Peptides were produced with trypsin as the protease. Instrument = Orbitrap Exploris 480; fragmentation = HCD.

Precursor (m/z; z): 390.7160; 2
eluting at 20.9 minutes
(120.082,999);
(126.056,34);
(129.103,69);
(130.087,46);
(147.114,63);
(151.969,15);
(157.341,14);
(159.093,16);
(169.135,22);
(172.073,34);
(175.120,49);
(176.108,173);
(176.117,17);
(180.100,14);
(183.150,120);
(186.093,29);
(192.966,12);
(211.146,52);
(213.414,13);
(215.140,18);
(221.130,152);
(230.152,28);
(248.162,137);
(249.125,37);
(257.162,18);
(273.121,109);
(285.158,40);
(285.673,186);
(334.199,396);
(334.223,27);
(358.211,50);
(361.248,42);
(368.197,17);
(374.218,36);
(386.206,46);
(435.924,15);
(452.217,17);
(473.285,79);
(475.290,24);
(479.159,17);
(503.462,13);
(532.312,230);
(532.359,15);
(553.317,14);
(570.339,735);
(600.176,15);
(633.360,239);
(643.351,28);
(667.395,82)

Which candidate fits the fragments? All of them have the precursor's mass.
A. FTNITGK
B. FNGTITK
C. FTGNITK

Candidate C: FTGNITK.

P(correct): 99%
Assignments:
147.114 y1
248.162 y2
361.248 y3
475.290 y4
532.312 y5
633.360 y6
249.125 b2
129.103 y1-H2O
130.087 y1-NH3
230.152 y2-H2O
221.130 a2
172.073 int GN
215.140 int IT
273.121 int TGN
285.158 int GNI
386.206 int TGNI
120.082 Imm-F